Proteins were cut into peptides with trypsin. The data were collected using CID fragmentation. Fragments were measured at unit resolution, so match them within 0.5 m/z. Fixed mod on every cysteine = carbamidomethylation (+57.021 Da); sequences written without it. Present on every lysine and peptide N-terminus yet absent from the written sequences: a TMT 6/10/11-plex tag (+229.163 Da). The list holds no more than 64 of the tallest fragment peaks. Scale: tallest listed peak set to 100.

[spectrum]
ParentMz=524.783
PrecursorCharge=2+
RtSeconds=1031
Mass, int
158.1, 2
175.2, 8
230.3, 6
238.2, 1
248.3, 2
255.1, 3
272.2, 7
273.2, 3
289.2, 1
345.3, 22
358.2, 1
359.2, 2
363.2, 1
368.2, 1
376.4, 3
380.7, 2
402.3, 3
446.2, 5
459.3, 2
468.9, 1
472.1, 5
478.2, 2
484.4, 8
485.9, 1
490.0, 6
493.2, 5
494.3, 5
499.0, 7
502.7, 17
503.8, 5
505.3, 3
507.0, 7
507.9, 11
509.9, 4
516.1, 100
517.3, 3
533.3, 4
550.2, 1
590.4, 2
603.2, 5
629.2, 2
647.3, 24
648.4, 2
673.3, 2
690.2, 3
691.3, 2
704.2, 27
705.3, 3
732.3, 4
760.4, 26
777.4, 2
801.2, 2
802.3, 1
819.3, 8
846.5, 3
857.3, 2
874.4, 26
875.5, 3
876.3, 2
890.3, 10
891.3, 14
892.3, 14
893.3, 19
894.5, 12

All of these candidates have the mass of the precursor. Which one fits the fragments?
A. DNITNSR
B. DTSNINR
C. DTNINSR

B, that is, DTSNINR.

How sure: 0.99
Peaks accounted for:
ion	m/z
y1	175.2
y2-NH3	272.2
b1	345.3
y3	402.3
b2	446.2
a3	505.3
b3	533.3
y5	603.2
b4	647.3
b4+i	648.4
y6	704.2
y6+i	705.3
b5	760.4
a6	846.5
b6	874.4
b6+i	875.5